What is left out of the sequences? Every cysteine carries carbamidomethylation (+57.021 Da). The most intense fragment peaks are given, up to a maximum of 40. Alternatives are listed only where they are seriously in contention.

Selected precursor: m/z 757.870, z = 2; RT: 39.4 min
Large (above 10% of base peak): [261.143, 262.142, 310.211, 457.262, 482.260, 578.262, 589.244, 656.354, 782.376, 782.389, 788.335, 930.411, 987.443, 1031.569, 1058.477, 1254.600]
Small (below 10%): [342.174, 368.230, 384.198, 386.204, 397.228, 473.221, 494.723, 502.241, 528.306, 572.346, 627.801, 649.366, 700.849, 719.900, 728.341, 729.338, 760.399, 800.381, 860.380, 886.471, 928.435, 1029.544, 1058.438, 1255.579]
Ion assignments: 261.143 y2; 457.262 y4; 528.306 y5; 656.354 y7; 342.174 b5; 473.221 b6; 728.341 b9; 930.411 b11; 987.443 b12; 1058.477 b13; 1254.600 b15; 310.211 int PVI
Possible identities:
- AAGAAMGPTMAGAPVIE, probability 0.99
PTMs: none | Intensity explained: 49% | Bonds covered: 8 of 16 | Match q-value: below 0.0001 | Protein: ABM family monooxygenase (CCNA_02216, A0A0H3CA45) | Location: 74-90 | Cleavage: one end was not made by the enzyme | Residues the ladder does not order: A1-A5, G7-T9, P14-V15, I16-E17

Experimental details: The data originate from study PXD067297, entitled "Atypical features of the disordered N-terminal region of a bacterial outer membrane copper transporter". Sample origin: Caulobacter vibrioides NA1000. Sample details: strain: NA1000; medium: PYE. Digested with trypsin. The spectra were recorded on timsTOF Pro.